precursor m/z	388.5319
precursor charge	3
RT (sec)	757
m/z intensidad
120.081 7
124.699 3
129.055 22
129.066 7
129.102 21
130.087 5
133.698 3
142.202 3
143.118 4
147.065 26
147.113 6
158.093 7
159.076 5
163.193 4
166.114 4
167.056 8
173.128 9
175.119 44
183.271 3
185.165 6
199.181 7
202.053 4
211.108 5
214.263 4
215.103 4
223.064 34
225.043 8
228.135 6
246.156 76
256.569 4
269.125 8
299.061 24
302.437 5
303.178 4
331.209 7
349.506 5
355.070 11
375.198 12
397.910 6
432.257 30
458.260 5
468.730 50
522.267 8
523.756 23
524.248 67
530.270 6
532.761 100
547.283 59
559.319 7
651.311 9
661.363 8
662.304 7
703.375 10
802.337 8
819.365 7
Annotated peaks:
| m/z | ion |
|---|---|
| 175.119 | y(1) |
| 246.156 | y(2) |
| 375.198 | y(3) |
| 522.267 | y(4) |
| 651.311 | y(5) |
| 468.730 | y(7) 2+ |
| 532.761 | y(8) 2+ |
| 228.135 | b(2) |
| 158.093 | y(1)-NH3 |
| 523.756 | y(8)-H2O 2+ |
| 524.248 | y(8)-NH3 2+ |
| 211.108 | b(2)-NH3 |
| 120.081 | imm. F |
Assignment: VQEREFEAR
Assignment confidence: confident, 99%
Modified residues: none
Elemental formula: C49H78N16O17
Theoretical neutral mass: 1162.5731 Da
Matched intensity: 50%
Bond coverage: 7 of 8
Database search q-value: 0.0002
Protein match: Isocitrate lyase (THSYN_16275, A0A2K8UAA6)
Precursor neutral mass: 1162.574 Da

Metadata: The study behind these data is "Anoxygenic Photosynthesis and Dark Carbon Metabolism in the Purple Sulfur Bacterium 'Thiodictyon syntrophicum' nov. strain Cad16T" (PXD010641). The sample was prepared from Candidatus Thiodictyon syntrophicum str. Cad16. Sample conditions: strain: Cad16T; genome: GCA_002813775.1; material: cells from in situ dialysis bag culture; medium: autotrophic Pfennig's medium II; setting: Lake Cadagno chemocline, in situ. Cleavage enzyme: trypsin. Instrument: Q Exactive, HCD.